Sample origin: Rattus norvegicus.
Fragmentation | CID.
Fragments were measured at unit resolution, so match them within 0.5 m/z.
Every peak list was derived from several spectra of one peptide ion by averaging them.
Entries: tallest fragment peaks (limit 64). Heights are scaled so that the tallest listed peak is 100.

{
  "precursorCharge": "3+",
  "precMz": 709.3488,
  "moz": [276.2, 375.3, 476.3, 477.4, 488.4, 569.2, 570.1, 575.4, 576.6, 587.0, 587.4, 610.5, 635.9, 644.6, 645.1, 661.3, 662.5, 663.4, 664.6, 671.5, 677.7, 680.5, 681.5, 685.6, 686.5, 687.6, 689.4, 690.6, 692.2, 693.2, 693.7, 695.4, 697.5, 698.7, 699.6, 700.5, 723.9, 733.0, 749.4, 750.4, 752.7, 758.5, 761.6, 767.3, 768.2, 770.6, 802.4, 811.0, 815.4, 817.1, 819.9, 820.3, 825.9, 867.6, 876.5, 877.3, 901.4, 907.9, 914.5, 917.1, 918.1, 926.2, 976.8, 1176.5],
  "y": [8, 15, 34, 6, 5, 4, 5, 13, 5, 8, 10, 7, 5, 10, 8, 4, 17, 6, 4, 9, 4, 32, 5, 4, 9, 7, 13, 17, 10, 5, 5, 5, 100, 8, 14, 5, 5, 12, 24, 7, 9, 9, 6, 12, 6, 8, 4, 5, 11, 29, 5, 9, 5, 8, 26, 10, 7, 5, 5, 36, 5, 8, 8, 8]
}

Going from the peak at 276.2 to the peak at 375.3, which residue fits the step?
The spacing of 99.1 matches valine (V), whose residue mass is 99.1.

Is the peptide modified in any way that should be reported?
None to report.

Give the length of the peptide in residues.
Residue count: 24.

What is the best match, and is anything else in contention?
SGSGAQVGGSISSGSSASSVTVTR (very strong, 99%)

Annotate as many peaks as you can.
b22-H2O++: 917.1
y4: 476.3
b17-H2O++: 680.5
b20-H2O++: 817.1
b21++: 876.5
y7: 749.4
y6: 662.5
y3: 375.3
y5: 575.4
b17++: 689.4
b19-H2O++: 767.3
b18++ or y16-H2O++: 733.0
b7: 587.4
b22++: 926.2
y2: 276.2
b21-H2O++: 867.6
b11: 901.4
b15++: 610.5
y7 isotope: 750.4
y4 isotope: 477.4
y6 isotope: 663.4
b6: 488.4
y18++: 819.9
y5 isotope: 576.6
b20++: 825.9
b18-H2O++: 723.9
y8-H2O: 802.4